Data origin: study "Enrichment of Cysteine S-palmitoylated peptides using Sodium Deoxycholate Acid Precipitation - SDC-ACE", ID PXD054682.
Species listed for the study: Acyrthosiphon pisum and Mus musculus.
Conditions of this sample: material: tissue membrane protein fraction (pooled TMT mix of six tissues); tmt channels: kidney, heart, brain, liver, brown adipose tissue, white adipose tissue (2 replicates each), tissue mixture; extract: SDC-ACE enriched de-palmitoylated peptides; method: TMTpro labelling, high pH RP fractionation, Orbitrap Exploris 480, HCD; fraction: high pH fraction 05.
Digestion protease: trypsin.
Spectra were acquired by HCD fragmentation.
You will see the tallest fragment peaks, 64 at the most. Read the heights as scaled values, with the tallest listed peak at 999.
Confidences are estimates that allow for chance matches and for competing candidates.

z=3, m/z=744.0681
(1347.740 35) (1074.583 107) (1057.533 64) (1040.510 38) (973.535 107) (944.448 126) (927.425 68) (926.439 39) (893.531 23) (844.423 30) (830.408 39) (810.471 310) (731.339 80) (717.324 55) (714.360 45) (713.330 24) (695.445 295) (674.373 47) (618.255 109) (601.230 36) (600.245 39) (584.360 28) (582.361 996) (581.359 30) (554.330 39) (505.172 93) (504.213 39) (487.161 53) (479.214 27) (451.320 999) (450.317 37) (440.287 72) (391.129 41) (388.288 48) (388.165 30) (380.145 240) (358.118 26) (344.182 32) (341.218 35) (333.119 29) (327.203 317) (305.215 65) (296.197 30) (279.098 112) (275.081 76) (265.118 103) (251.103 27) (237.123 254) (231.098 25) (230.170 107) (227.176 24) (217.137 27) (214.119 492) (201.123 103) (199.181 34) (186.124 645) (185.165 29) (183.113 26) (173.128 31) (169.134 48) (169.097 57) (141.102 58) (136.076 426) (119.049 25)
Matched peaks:
y1 451.320
y2 582.361
y3 695.445
y4 810.471
y5 973.535
y6 1074.583
b2 214.119
b3 327.203
b4 440.287
b5 554.330
b6 714.360
b8 944.448
b9 1057.533
b8-H2O 926.439
b8-NH3 927.425
b9-NH3 1040.510
a2 186.124
internal VT-CO 173.128
internal VT-H2O 183.113
internal II-CO 199.181
internal VT 201.123
internal II 227.176
internal TE 231.098
internal TY-CO 237.123
internal YD-CO 251.103
internal TY 265.118
internal NC[Carbamidomethyl] 275.081
internal YD 279.098
internal IIN 341.218
internal TEL 344.182
internal TYD 380.145
internal INC[Carbamidomethyl] 388.165
internal C[Carbamidomethyl]TE 391.129
internal VTYD 479.214
internal C[Carbamidomethyl]TEL 504.213
internal NC[Carbamidomethyl]TE 505.172
Imm-Y 136.076
intact tag 305.215
First choice: NVIINC[Carbamidomethyl]TELVTYDLMK[TMTpro] (near certain, 99%)
Modifications: carbamidomethylation on C6 and a TMTpro tag on K16; Formula: C92[13C]7H165N21[15N]2O30S2; Explained intensity: 85%; Bonds covered: 13 of 15; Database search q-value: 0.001; Species: Mus musculus; Precursor neutral mass: 2229.182 Da; Order taken from the database: N1-V2, T7-E8